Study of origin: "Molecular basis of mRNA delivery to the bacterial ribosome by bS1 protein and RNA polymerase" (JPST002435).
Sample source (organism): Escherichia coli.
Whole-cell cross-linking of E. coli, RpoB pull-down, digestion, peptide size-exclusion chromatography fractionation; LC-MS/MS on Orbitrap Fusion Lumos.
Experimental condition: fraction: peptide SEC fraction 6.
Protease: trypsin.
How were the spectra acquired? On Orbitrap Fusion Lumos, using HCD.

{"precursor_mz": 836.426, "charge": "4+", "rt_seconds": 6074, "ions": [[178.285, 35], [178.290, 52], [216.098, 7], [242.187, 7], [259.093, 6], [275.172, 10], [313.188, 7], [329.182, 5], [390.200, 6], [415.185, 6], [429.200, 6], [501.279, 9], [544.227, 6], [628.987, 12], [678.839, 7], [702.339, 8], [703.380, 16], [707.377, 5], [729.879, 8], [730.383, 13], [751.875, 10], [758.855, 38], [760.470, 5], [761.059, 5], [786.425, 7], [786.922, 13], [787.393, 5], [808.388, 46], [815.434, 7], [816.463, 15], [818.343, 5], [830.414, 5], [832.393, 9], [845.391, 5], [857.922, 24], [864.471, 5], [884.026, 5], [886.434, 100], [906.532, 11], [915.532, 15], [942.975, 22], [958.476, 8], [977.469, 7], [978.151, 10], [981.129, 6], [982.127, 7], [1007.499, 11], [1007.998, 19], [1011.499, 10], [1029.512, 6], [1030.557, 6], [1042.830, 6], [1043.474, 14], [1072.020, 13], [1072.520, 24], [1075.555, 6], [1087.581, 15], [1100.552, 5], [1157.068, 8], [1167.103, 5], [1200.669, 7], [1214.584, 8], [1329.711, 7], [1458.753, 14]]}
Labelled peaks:
- y(3), 275.172
- y(4), 390.200
- y(7), 707.377
- y(11), 1029.512
- y(12), 1100.552
- y(14)²⁺, 678.839
- y(15)²⁺, 758.855
- y(16)²⁺, 808.388
- y(17)²⁺, 857.922
- y(18)²⁺, 886.434
- y(19)²⁺, 942.975
- y(19)³⁺, 628.987
- y(20)²⁺, 1007.499
- y(21)²⁺, 1072.020
- y(23)²⁺, 1157.068
- y(24)²⁺, 1214.584
- b(3), 313.188
- b(6), 703.380
- b(7), 816.463
- b(8), 915.532
- b(9), 1030.557
- b(10), 1087.581
- b(11), 1200.669
- b(12), 1329.711
- b(13), 1458.753
- y(11)-H2O, 1011.499
- internal EE, 259.093
- internal DGLE, 415.185
- internal GLEE, 429.200
- y(20)²⁺ 13C, 1007.998
- y(21)²⁺ 13C, 1072.520
Putative peptide: IAQVQYLVDGLEEIGVVC[Carbamidomethyl]QQAGGHAAFVDAGK
Est. probability: 99%
Runners-up: none found
Modified residues: carbamidomethylation on C18 | Molecular formula: C147H232N40O47S | Bond coverage: 19 of 31 | Source protein: Tryptophanase (tnaA, Q8XB34) | Position in protein: 335-366 | Organism: Escherichia coli | Order not shown by the fragments: I1-Q3, V4-Y6, G22-A25, A26-V28, A30-K32